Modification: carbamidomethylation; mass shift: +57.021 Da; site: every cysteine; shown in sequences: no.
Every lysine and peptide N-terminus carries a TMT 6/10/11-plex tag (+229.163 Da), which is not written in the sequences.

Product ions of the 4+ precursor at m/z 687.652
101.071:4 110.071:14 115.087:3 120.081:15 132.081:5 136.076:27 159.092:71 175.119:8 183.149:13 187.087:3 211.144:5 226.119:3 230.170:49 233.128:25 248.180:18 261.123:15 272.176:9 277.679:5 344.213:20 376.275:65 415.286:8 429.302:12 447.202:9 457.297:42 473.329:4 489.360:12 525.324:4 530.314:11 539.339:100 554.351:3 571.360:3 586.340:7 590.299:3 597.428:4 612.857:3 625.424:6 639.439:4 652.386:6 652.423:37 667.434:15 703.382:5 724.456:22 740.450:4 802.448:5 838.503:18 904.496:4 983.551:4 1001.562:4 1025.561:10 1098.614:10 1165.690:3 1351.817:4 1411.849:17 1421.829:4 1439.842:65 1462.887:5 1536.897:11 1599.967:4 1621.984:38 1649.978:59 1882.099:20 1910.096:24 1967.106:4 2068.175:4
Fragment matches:
m/z 376.275: y1+ +K
m/z 539.339: y2+ +Y
m/z 652.423: y3+ +L
m/z 838.503: y4+ +W
m/z 1001.562: y5+ +Y
m/z 1098.614: y6+ +P
m/z 344.213: b1+ +N
m/z 457.297: b2+ +L
m/z 554.351: b3+ +P
m/z 667.434: b4+ +L
m/z 724.456: b5+ +G
m/z 1025.561: b7+ +WD
m/z 1439.842: b9+ +GK
m/z 1536.897: b10+ +P
m/z 1649.978: b11+ +I
m/z 1910.096: b13+ +PY
m/z 1421.829: b9-H2O+
m/z 429.302: a2+
m/z 639.439: a4+
m/z 1411.849: a9+
m/z 1621.984: a11+
m/z 1882.099: a13+
m/z 183.149: int(LP-CO)
m/z 211.144: int(LP)
m/z 233.128: int(PY-CO)
m/z 261.123: int(PY)
m/z 415.286: int(GK)
m/z 447.202: int(PYW)
m/z 530.314: int(DGK)
m/z 625.424: int(GKPI)
m/z 136.076: imm(Y)
m/z 159.092: imm(W)
m/z 230.170: cleaved tag
Ranking:
  NLPLGWDGKPIPYWLYK [99%]
PTMs: only the fixed ones
Molecular formula: C127[13C]12H206N25[15N]3O29
Matched intensity: 82%
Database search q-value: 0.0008
From protein: Splicing factor 3A subunit 3 (SF3A3, Q12874)
Residues: 382-398
Neutral mass: 2746.579 Da
Stretches of unproven order: W6-D7, G8-K9

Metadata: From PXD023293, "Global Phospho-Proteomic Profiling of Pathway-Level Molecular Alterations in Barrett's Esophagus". The material is from Homo sapiens. The sample: material: esophageal biopsy; multiplexed: Barrett's esophagus, paired adjacent normal and non-Barrett's control biopsies. Protease: trypsin. MS instrument: Q Exactive HF-X. These are deconvoluted peaks, so an ion of higher charge, the precursor included, can appear at its 1+ m/z.